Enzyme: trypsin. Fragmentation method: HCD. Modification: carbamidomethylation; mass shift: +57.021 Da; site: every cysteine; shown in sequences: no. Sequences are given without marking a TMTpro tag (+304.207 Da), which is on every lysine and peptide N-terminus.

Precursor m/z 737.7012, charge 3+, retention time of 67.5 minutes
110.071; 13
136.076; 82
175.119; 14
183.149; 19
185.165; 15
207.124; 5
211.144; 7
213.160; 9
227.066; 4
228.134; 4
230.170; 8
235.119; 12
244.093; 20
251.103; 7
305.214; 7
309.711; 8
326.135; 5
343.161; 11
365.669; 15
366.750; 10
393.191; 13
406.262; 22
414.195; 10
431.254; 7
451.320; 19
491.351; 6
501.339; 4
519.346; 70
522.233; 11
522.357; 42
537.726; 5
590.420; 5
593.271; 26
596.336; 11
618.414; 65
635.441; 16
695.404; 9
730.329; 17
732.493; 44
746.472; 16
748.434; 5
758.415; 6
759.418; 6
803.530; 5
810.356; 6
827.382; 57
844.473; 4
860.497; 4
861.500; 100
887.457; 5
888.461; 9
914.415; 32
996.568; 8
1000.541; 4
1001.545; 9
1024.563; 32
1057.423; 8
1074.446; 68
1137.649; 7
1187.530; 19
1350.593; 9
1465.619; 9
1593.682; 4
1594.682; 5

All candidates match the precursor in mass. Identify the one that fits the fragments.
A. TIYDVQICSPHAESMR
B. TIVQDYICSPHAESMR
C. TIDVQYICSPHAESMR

Choose B, TIVQDYICSPHAESMR. Count of matched b and y ions: 16 for A, 22 for B and 18 for C.

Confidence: 0.99
Assignments: 861.50 is b5, 136.08 is imm. Y, 519.35 is b2, 1074.45 is y9, 618.41 is b3, 827.38 is y7, 914.42 is y8, 1024.56 is b6, 593.27 is y5, 406.26 is b1, 244.09 is int. QD, 1187.53 is y10, 730.33 is y6, 746.47 is b4, 185.17 is int. IV-CO, 365.67 is y6^2+, 175.12 is y1, 393.19 is y3, 110.07 is imm. H, 235.12 is int. PH, 343.16 is int. VQD, 522.23 is y4, 414.20 is y7^2+, 1465.62 is y12, 213.16 is int. IV, 1350.59 is y11, 1057.42 is y9-NH3, 996.57 is a6, 1137.65 is b7, 305.21 is cleaved tag, 491.35 is a2, 810.36 is y7-NH3, 1594.68 is y13 isotope, 537.73 is y9^2+, 207.12 is int. PH-CO, 590.42 is a3, 1593.68 is y13, 228.13 is int. VQ, 844.47 is b5-NH3, 501.34 is b2-H2O